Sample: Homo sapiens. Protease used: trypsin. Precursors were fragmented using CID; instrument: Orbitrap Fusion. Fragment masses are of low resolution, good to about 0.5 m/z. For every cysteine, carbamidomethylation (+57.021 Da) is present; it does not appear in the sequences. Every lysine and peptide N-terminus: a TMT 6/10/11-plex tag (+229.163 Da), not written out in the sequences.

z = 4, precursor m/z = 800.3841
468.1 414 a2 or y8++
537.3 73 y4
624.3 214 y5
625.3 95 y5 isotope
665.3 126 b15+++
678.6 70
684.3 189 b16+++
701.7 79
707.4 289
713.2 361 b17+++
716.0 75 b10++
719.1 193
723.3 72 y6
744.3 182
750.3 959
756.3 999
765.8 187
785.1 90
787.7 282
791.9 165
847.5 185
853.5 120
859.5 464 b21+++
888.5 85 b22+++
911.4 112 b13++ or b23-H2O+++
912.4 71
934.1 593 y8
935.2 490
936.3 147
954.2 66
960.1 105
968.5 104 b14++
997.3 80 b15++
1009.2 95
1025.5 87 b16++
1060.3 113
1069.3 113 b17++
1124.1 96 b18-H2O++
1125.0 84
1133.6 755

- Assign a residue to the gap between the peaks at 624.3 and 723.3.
  The separation is 99.0, consistent with valine (V) at residue mass 99.1.

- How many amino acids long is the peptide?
  The peptide is 26 residues long.

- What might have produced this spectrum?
  EHANDQQHIQVYENGGSQPNVSSQFR (prob. 99%)

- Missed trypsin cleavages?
  The peptide contains none.